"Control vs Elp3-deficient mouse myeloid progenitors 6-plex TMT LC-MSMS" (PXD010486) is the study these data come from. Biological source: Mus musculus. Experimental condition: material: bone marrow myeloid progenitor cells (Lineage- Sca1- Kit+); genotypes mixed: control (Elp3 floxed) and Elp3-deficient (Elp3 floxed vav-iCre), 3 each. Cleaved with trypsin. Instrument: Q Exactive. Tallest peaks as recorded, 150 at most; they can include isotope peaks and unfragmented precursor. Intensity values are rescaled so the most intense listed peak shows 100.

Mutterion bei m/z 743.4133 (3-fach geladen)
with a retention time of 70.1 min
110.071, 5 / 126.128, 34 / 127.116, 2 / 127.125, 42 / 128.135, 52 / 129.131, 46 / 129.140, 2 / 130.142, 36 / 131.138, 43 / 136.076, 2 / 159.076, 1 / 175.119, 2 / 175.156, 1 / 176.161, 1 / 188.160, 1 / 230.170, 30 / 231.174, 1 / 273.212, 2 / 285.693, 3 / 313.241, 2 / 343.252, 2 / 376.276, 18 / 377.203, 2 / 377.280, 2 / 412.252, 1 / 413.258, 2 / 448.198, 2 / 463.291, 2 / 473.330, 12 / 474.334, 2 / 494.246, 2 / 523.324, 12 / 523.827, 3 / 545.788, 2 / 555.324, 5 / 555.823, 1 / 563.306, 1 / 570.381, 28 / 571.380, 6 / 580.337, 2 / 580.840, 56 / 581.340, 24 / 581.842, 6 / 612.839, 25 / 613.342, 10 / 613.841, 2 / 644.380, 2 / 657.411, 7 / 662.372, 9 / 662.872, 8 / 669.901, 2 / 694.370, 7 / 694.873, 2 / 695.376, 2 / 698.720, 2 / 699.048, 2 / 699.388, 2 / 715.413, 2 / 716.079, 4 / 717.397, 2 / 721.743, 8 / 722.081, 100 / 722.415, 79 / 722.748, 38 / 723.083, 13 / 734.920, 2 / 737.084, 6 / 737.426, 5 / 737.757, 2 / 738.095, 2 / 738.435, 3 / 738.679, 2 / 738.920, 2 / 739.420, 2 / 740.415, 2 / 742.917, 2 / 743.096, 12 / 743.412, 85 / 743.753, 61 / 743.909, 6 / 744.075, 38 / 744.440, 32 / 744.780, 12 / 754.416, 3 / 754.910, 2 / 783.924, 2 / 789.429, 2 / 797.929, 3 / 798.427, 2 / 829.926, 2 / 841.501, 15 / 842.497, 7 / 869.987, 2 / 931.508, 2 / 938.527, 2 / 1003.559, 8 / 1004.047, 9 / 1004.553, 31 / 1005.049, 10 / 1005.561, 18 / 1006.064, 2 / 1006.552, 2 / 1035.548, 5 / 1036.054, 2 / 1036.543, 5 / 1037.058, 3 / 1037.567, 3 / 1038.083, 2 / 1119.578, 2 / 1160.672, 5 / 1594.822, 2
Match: (tmt)-M(ox)LFK(tmt)DDYPSSPPK(tmt) (99%)
Modifications: a TMT 6/10/11-plex tag on the N-terminus, oxidation on M1, a TMT 6/10/11-plex tag on K4 and a TMT 6/10/11-plex tag on K13
Molecular formula: C94[13C]12H165N18[15N]3O28S
Error: +0.6 ppm
Explained intensity: 70%
Cleavages seen: 9 of 12
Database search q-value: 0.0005
Protein: SUMO-conjugating enzyme UBC9 (Ube2i, P63280)
Protein's organism: Mus musculus
Residues the ladder does not order: F3-D5, P8-S9
Fragment annotation: y1 376.276 | y2 473.330 | y3 570.381 | y3++ 285.693 | y4 657.411 | y6 841.501 | y7 1004.553 | y8 1119.578 | y11++ 869.987 | b1 377.203 | b5++ 555.324 | b6++ 612.839 | b7++ 694.370 | b10++ 829.926 | y6-H2O++ 412.252 | b6-CH4SO 1160.672 | prec-CH4SO+++ 722.081 | prec+++ 743.412 | imm. Y 136.076 | tag ion 230.170 | reporter 126.128 | reporter 127.125 | reporter 128.135 | reporter 129.131 | reporter 129.140 | reporter 130.142 | reporter 131.138 | tag ion iso1 231.174 | y1 iso1 377.280 | y2 iso1 474.334 | b5++ iso1 555.823 | y3 iso1 571.380 | b6++ iso1 613.342 | b6++ iso2 613.841 | b7++ iso1 694.873 | b7++ iso2 695.376 | prec-CH4SO+++ iso1 722.415 | prec-CH4SO+++ iso2 722.748 | prec-CH4SO+++ iso3 723.083 | prec+++ iso1 743.753 | y6 iso1 842.497 | y7 iso1 1005.561